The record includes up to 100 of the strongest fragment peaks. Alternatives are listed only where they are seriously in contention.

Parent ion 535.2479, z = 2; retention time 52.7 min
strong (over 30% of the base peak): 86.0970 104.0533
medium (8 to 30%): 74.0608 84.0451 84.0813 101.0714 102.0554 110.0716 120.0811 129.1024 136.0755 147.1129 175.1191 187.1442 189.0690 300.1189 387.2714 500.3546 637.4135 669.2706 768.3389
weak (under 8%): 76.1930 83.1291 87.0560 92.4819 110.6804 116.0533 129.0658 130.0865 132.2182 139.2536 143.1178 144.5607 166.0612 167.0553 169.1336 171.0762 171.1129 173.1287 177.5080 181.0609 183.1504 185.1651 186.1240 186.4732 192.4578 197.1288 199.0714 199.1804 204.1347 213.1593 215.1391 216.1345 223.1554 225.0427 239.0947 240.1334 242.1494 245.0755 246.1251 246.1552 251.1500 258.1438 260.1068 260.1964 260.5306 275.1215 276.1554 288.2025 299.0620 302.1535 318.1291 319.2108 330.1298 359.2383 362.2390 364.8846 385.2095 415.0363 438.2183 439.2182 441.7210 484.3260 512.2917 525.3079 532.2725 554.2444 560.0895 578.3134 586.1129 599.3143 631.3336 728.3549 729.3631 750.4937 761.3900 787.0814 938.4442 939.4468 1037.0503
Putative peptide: MGIVDDYEK
Confidence: very high, 99%
Could also be: none
Mods: none | Formula: C46H72N10O17S | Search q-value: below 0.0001 | Neutral mass: 1068.481 Da | Order not shown by the fragments: none
Ion assignments:
- immonium E-H2O, 84.0451
- immonium K-NH3, 84.0813
- immonium L/I, 86.0970
- immonium E, 102.0554
- immonium M, 104.0533
- y(1)-H2O, 129.1024
- y(1)-NH3, 130.0865
- immonium Y, 136.0755
- y(1), 147.1129
- b(2), 189.0690
- y(2)-H2O, 258.1438
- y(2), 276.1554
- b(3), 302.1535
- internal-VDD, 330.1298
- internal-GIVD, 385.2095
- y(3), 439.2182
- y(4), 554.2444
- y(5), 669.2706
- y(6), 768.3389
- y(8), 938.4442
- y(8) 13C, 939.4468

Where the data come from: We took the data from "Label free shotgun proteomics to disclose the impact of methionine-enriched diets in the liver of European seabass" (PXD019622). Species sampled: Dicentrarchus labrax. For digestion, trypsin was used. Instrument for these spectra: Q Exactive.